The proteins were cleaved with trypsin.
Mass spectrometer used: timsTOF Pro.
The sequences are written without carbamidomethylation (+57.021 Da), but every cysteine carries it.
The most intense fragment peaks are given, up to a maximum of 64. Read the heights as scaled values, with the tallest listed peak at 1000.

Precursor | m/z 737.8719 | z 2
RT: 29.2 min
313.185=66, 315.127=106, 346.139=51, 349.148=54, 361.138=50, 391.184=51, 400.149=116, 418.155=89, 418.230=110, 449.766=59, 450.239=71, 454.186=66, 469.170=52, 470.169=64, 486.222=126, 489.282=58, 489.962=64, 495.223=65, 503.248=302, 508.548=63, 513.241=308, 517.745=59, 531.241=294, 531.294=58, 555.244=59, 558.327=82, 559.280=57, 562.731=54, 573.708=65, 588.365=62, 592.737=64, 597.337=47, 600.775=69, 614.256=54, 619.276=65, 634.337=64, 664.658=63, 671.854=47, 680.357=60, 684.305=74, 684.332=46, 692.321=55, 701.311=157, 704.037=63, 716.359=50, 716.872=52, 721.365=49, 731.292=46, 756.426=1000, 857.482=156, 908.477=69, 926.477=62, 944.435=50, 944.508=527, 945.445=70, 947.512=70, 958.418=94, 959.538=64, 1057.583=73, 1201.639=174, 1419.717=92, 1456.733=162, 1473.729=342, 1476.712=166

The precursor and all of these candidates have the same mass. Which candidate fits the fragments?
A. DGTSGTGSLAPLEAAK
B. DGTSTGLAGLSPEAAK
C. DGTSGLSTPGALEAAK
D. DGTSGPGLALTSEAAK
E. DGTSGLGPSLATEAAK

Candidate C, DGTSGLSTPGALEAAK. Matched b and y fragment ions: 7 for A, 4 for B, 11 for C, 6 for D and 8 for E.

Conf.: confident
Assigned peaks: 361.138 [b(4)], 400.149 [b(5)-H2O], 418.155 [b(5)], 418.230 [y(4)], 503.248 [a(6)], 531.241 [b(6)], 671.854 [y(15)-NH3++], 680.357 [y(15)++], 701.311 [b(8)-H2O], 756.426 [y(8)], 857.482 [y(9)], 926.477 [y(10)-H2O], 944.435 [b(11)], 944.508 [y(10)], 1057.583 [y(11)], 1201.639 [y(13)]